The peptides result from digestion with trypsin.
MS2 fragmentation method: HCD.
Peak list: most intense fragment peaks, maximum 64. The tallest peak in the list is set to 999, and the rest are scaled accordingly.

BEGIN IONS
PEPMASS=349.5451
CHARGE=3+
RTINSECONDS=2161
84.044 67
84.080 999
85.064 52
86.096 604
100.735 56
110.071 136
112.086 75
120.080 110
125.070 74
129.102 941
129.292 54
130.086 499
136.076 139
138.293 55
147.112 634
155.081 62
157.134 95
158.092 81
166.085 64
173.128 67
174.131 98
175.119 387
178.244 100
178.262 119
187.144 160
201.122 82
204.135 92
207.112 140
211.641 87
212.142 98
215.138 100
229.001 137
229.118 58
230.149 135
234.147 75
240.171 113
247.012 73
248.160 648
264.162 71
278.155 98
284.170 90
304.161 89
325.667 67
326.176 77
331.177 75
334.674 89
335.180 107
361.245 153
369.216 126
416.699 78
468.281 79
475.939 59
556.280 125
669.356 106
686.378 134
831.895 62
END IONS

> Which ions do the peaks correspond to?
147.112 y1, 248.160 y2, 361.245 y3, 129.102 b2^2, 686.378 b6, 130.086 y1-NH3, 230.149 y2-H2O, 240.171 b2-NH3, 468.281 b4-NH3, 669.356 b6-NH3, 335.180 b6-NH3^2, 187.144 int IT-CO, 201.122 int LD-CO, 215.138 int IT, 229.118 int LD, 84.080 immonium K-NH3, 86.096 immonium L/I

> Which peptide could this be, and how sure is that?
KKLDSNITK
Probability: 95%